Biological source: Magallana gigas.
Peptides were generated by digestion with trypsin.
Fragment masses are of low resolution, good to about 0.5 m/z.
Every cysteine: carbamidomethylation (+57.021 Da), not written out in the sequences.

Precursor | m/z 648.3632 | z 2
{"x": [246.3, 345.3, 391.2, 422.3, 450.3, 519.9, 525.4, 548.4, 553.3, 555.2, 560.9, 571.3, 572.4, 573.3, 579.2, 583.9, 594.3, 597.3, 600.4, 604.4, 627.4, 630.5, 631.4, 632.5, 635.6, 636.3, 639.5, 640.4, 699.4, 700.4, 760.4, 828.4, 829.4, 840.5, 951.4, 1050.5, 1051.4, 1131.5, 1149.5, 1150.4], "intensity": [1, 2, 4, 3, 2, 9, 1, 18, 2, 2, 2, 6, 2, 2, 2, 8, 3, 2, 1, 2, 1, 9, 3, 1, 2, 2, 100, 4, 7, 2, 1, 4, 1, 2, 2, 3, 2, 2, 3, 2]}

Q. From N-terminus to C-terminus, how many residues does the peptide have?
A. Length: 12 residues.

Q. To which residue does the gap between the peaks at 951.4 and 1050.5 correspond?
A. Gap 99.1: valine (V), residue mass 99.1.

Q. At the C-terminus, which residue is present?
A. The residue is lysine (K).

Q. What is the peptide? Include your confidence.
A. EAGPLEKPEVVK (confidence 99%)

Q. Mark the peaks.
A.
| m/z | ion |
|---|---|
| 450.3 | b5-H2O |
| 519.9 | y9²⁺ |
| 548.4 | y10²⁺ |
| 571.3 | y5 |
| 572.4 | y5 iso1 |
| 579.2 | b6-H2O |
| 583.9 | y11²⁺ |
| 597.3 | b6 |
| 639.5 | precursor-H2O²⁺ |
| 699.4 | y6 |
| 700.4 | y6 iso1 |
| 828.4 | y7 |
| 829.4 | y7 iso1 |
| 951.4 | b9 |
| 1050.5 | b10 |
| 1051.4 | b10 iso1 |

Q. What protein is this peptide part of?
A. 40S ribosomal protein S15 (CGI_10021692, K1Q2Y1), residues 86 to 97; number of other genes with the same peptide: 5.

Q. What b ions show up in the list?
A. b6, b9 and b10.

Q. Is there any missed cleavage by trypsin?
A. Zero.